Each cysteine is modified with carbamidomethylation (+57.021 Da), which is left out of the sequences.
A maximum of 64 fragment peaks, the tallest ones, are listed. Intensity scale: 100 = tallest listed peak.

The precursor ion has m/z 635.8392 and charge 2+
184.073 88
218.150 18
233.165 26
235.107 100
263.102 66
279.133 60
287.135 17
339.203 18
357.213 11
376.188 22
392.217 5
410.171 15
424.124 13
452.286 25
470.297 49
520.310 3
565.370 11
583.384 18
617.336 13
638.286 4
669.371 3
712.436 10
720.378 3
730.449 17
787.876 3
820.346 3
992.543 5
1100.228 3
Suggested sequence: DFFIDLKLPY
Conf.: confident, 99%
Lower-ranked matches: nothing close
Mods: none | Share of listed intensity explained: 54% | Bond coverage: 6 of 9 | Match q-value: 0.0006 | Observed mass: 1269.664 Da | Specificity: one end was not made by the enzyme | Stretches of unproven order: D1-F2, I4-D5, P9-Y10
Interpreted peaks:
235.107: a2
263.102: b2
279.133: y2
357.213: int(DLK)
376.188: int(FID)
392.217: y3
410.171: b3
470.297: int(IDLK)
520.310: y4
638.286: b5
992.543: b8

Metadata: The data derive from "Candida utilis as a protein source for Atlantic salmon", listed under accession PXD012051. The sample originates from Salmo salar. The sample: material: blood plasma. Proteins were digested with trypsin. Instrument | Q Exactive.